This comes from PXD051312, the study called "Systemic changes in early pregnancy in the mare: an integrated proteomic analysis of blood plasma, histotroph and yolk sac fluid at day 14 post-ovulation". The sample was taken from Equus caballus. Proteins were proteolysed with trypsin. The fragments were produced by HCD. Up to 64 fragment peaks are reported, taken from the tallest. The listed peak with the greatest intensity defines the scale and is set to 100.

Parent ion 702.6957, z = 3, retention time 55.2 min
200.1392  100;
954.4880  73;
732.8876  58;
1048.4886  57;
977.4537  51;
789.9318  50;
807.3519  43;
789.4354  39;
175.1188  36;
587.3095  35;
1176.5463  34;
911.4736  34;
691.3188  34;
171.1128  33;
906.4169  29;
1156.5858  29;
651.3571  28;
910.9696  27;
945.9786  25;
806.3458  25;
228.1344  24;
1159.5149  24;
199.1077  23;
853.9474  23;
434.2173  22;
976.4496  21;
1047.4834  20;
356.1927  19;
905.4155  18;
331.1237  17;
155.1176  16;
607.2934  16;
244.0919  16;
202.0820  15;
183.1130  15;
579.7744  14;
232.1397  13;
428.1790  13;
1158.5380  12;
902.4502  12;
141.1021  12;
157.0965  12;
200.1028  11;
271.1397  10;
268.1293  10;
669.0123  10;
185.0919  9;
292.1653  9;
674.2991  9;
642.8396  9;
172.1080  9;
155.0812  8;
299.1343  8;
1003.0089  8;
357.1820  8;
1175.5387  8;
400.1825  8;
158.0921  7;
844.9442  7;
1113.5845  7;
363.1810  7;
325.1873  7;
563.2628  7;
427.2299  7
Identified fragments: 175.1188 = y1, 607.2934 = y5, 587.3095 = y10++, 651.3571 = y11++, 732.8876 = y12++, 789.4354 = y13++, 853.9474 = y14++, 910.9696 = y15++, 954.4880 = y16++, 1003.0089 = y17++, 669.0123 = y17+++, 199.1077 = b2, 400.1825 = b4, 158.0921 = y1-NH3, 1156.5858 = y10-NH3, 642.8396 = y11-NH3++, 844.9442 = y14-H2O++, 945.9786 = y16-NH3++, 268.1293 = b3-H2O, 171.1128 = a2, 299.1343 = int(PSN), 331.1237 = int(SNE), 428.1790 = int(PSNE), 789.9318 = y13++ isotope, 911.4736 = y15++ isotope
Leading candidate: TPSNELYKPLRAEGNNFR
Assignment confidence: firm
Mods: none; Theoretical neutral mass: 2105.0654 Da; Mass error: -0.1 ppm; Intensity explained: 45%; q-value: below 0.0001; Species: Equus caballus; Neutral mass: 2105.065 Da
Likely also present: NIQAAVDQEAMGR, 2+, precursor 701.84. Ions: 228.1344 = b2, 232.1397 = y2, 356.1927 = b3, 363.1810 = y3, 427.2299 = b4, 434.2173 = y4, 563.2628 = y5, 691.3188 = y6, 806.3458 = y7, 905.4155 = y8, 976.4496 = y9, 1047.4834 = y10, 1175.5387 = y11